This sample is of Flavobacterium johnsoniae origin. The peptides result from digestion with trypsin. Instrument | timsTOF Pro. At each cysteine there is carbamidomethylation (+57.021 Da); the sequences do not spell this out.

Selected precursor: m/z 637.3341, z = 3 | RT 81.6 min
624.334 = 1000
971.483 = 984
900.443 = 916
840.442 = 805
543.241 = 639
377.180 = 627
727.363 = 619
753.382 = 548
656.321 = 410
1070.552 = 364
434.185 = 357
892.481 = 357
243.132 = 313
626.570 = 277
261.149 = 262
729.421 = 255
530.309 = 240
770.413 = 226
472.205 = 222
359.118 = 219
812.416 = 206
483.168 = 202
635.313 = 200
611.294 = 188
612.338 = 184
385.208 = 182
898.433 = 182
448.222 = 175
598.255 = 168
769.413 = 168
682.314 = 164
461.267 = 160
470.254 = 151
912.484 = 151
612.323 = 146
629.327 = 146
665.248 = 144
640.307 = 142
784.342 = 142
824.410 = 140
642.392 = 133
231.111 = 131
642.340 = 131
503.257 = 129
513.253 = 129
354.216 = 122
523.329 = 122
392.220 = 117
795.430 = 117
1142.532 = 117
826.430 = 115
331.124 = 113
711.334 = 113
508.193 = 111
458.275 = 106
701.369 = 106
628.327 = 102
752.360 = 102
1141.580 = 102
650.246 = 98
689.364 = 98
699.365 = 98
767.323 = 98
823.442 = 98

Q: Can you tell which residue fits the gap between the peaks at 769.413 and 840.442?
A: gap=71.029; residue=alanine (A); residue mass=71.037

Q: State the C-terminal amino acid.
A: K, lysine.

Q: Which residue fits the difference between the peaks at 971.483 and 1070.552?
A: A residue mass of 99.068, that of valine (V), matches the observed gap of 99.069.

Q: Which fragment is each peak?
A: 461.267: y5, 624.334: y6, 753.382: y7, 900.443: y8, 971.483: y9, 1070.552: y10, 1141.580: y11, 543.241: b5, 656.321: b6, 769.413: b7, 840.442: b8, 628.327: a6, 359.118: internal-NDE, 472.205: internal-NDEI

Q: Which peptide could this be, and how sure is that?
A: LANDEILAVAFEYTVGGK, 99%

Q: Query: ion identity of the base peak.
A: At m/z 624.334: y6, corresponding to the last 6 residues (YTVGGK), charge 1+.